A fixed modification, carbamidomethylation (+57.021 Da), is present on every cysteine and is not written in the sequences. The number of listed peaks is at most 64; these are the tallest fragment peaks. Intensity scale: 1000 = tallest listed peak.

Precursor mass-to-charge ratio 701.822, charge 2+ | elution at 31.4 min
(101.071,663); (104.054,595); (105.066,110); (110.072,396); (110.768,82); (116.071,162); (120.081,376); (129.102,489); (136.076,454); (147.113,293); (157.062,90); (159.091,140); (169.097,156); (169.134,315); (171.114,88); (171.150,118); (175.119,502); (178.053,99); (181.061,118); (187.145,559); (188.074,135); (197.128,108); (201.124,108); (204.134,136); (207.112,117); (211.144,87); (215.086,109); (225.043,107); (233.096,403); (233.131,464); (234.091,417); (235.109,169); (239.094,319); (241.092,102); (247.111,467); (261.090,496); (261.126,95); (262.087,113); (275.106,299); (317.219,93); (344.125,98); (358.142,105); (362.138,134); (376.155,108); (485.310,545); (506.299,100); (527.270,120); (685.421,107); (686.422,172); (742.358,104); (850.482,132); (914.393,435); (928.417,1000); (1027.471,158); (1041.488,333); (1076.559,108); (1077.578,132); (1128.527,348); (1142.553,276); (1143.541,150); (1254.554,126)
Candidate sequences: {"METLGENE(me)YFR": 0.70, "METLGE(me)NEYFR": 0.15, "other": 0.15}
The fragments leave the site open.
From protein: E3 ubiquitin-protein ligase CBL (CBL, P22681); Protein's organism: Homo sapiens; Measured neutral mass: 1401.629 Da
Labelled peaks for the leading candidate: 104.054 is M immonium, 120.081 is F immonium, 136.076 is Y immonium, 175.119 is y1, 233.096 is a2, 261.090 is b2, 344.125 is b3-H2O, 362.138 is b3, 742.358 is y5, 928.417 is y7, 1142.553 is y9, 1254.554 is y10-NH3

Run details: Species of origin: Homo sapiens. Sample details: strain: 5-8F nasopharyngeal carcinoma cell line; material: cell lysate; health: nasopharyngeal carcinoma; extract: anti-EphA2 co-immunoprecipitate, SDS-PAGE in-gel tryptic digest. Enzyme: trypsin. Mass spectrometer: Q Exactive. Fragmentation method: HCD.